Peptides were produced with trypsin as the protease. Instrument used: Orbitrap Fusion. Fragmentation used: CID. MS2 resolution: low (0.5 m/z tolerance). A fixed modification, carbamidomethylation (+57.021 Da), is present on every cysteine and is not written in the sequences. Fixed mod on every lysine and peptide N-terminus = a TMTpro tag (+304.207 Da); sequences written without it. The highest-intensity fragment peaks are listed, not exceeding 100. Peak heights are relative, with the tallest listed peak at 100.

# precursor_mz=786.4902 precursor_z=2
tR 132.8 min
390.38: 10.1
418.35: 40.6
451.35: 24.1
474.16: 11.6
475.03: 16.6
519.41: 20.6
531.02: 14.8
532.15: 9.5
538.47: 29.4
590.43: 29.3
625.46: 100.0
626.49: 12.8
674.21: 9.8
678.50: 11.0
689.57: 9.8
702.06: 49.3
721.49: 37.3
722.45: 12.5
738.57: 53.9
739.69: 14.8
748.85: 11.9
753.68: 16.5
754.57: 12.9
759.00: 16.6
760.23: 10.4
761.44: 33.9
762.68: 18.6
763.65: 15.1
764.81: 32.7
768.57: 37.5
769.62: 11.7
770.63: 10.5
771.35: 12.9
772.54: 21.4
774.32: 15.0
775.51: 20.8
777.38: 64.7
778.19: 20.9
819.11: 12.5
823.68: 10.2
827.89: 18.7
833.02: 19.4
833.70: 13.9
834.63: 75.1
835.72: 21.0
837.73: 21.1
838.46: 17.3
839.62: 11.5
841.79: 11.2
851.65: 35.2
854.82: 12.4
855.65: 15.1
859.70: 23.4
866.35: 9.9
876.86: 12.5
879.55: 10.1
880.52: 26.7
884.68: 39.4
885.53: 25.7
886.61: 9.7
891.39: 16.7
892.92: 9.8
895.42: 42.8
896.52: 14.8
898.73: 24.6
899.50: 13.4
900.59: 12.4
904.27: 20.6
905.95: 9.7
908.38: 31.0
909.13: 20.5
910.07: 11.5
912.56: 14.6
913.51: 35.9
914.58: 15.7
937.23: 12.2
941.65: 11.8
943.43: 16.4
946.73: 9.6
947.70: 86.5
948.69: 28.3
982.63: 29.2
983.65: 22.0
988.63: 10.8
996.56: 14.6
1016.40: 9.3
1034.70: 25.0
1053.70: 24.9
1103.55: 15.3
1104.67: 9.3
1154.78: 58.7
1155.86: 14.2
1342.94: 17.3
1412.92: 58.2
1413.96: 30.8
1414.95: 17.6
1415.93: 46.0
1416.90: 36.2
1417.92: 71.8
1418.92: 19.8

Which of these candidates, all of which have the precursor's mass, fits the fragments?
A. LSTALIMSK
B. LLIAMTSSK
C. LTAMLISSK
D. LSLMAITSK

Choose C, LTAMLISSK.

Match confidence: 99%
Ion assignments:
451.35  y1
538.47  y2
625.46  y3
738.57  y4
851.65  y5
982.63  y6
1053.70  y7
1154.78  y8
418.35  b1
519.41  b2
590.43  b3
721.49  b4
834.63  b5
947.70  b6
1034.70  b7
390.38  a1
777.38  p-H2O^2
626.49  y3 iso1
722.45  b4 iso1
739.69  y4 iso1
835.72  b5 iso1
948.69  b6 iso1
983.65  y6 iso1
1155.86  y8 iso1